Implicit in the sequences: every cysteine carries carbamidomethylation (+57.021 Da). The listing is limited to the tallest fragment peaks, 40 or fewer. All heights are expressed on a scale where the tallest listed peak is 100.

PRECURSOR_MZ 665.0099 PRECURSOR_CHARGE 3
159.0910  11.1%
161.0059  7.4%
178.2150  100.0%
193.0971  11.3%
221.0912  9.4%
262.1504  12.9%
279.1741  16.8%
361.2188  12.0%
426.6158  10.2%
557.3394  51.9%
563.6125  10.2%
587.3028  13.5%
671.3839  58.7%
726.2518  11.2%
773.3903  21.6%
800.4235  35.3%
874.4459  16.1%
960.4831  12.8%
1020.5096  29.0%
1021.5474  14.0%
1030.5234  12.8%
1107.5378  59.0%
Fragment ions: y2 at 262.1504; y3 at 361.2188; y5 at 557.3394; y5++ at 279.1741; y6 at 671.3839; y7 at 800.4235; y9 at 1020.5096; y10 at 1107.5378; b6 at 773.3903; b9 at 1030.5234; GY-CO internal at 193.0971; GY internal at 221.0912; immonium W at 159.0910
Peptide: VSK[+114.0429]SAWLSGYENPVVSR
Conf.: confident
Modifications: a diglycine remnant of ubiquitin on K3
Chemical formula: C88H137N25O28
Calculated mass: 1992.0065 Da
Intensity explained: 64%
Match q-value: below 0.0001
Order not shown by the fragments: V1-W6, P13-V14, S16-R17

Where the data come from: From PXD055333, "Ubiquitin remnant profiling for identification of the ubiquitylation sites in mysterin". The specimen is from Homo sapiens. Recorded for this sample: strain: HEK293T; material: cells; genotype: mysterin RING finger mutant (H4014N) overexpression; extract: K-ε-GG ubiquitin remnant peptide enrichment. The proteins underwent trypsin digestion. MS instrument: Orbitrap Fusion Lumos | fragmentation: HCD.